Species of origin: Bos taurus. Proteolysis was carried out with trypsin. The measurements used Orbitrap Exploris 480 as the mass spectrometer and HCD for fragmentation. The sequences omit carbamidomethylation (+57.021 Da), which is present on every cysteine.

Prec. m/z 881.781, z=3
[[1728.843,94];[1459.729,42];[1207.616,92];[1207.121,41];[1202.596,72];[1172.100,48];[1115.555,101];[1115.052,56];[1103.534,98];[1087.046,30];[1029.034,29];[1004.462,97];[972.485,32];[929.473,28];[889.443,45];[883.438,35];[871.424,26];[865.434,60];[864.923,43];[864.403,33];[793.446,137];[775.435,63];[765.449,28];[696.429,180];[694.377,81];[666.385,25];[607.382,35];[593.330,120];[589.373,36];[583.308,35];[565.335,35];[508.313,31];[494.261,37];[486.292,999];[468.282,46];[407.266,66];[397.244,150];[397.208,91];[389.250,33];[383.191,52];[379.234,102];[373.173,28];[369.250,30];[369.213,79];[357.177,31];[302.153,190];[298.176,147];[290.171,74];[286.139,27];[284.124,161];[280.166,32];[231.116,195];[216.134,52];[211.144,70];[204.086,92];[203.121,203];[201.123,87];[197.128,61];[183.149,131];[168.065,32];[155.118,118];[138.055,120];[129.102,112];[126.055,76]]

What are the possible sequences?
#1 VMALGDLSKPGDGTVVVDEQQDNKK (confident)

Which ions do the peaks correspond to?
y1-H2O 129.102
a2 203.121
b2 231.116
int LGD 286.139
b3 302.153
int ALGD 357.177
int GDLS 373.173
y3 389.250
y16^2+ 864.923
y7-H2O 871.424
y7 889.443
y18^2+ 972.485
y8 1004.462
y19^2+ 1029.034
y9 1103.534
y21^2+ 1115.052
y21^2+ 13C 1115.555
y10 1202.596
y23^2+ 1207.121
y23^2+ 13C 1207.616
y13 1459.729
y16 1728.843

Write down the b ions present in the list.
b2 and b3.

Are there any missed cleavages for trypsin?
1 skipped, after K24.

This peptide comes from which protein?
Sodium/potassium/calcium exchanger 1 (SLC24A1, Q28139), residues 616 to 640.